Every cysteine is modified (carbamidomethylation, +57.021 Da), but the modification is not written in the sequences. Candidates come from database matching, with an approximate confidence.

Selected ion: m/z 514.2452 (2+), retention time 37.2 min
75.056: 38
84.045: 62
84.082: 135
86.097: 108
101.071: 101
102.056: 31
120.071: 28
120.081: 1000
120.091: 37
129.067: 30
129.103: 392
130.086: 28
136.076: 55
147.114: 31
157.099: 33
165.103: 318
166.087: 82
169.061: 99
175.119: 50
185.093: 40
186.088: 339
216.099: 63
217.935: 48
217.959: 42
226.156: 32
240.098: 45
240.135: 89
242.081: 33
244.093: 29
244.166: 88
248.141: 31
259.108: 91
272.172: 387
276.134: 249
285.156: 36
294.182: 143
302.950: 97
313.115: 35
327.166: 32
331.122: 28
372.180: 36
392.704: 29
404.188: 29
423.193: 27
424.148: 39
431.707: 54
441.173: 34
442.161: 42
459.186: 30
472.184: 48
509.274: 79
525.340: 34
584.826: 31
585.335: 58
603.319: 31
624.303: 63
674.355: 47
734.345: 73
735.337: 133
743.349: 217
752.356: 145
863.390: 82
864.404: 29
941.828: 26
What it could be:
- FQQDSQKF	99%
Modified residues: none; Calculated mass: 1026.4771 Da; Bonds covered: 5 of 7
Peak identities:
| m/z | ion |
|---|---|
| 84.045 | immonium Q-NH3 |
| 84.082 | immonium K-NH3 |
| 101.071 | immonium Q |
| 120.081 | immonium F |
| 166.087 | y1 |
| 248.141 | a2 |
| 259.108 | b2-NH3 |
| 276.134 | b2 |
| 294.182 | y2 |
| 404.188 | b3 |
| 423.193 | b7-NH3^2 |
| 431.707 | b7^2 |
| 459.186 | int. QQDS |
| 509.274 | y4 |
| 624.303 | y5 |
| 734.345 | y6-H2O |
| 735.337 | y6-NH3 |
| 752.356 | y6 |
| 863.390 | y7-NH3 |

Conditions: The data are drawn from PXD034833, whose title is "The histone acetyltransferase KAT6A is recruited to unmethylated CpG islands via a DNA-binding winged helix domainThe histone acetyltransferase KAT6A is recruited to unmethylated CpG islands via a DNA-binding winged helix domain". The analysed material came from Homo sapiens. Sample details: strain: HEK293; material: cells; extract: FLAG immunoprecipitation. The peptides result from digestion with trypsin. Mass spectrometer Q Exactive HF, fragmentation HCD.